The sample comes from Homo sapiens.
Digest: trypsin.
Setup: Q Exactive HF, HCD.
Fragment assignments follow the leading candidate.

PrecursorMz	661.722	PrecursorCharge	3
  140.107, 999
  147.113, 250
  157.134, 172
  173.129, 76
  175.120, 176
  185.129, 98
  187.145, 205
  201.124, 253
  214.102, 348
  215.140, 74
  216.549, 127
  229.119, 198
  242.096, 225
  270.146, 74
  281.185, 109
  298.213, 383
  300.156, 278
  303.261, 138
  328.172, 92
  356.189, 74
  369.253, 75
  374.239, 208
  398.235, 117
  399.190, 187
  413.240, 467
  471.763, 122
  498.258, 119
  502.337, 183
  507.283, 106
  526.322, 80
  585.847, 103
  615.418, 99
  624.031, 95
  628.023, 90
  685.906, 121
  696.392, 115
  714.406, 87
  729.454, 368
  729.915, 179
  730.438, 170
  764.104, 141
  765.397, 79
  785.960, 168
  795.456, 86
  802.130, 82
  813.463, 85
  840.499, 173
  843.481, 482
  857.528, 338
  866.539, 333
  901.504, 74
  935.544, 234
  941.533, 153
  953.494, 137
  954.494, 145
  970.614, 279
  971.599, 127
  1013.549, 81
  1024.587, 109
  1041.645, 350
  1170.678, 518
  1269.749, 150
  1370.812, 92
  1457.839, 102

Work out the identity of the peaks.
* 147.11 = y1
* 157.13 = int. AL-CO
* 173.13 = int. LS-CO
* 185.13 = int. AL
* 201.12 = int. LS
* 229.12 = int. DL
* 281.19 = b2-NH3
* 298.21 = b2
* 300.16 = int. K(+56.03)D
* 374.24 = y3
* 398.24 = b7-H2O++
* 413.24 = b3
* 471.76 = b8++
* 502.34 = y4
* 507.28 = b9++
* 526.32 = b4
* 585.85 = y10++
* 615.42 = y5
* 624.03 = y16+++
* 685.91 = y12++
* 696.39 = b6-H2O
* 714.41 = b6
* 729.45 = y6
* 785.96 = y14++
* 795.46 = b7-H2O
* 813.46 = b7
* 840.50 = y7-NH3
* 843.48 = y15++
* 857.53 = y7
* 935.54 = y16++
* 970.61 = y8
* 1013.55 = b9
* 1041.65 = y9
* 1170.68 = y10
* 1269.75 = y11
* 1370.81 = y12
* 1457.84 = y13

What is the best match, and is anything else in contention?
IK(+56.03)DLSTVEALQNLKNLK, probability 90%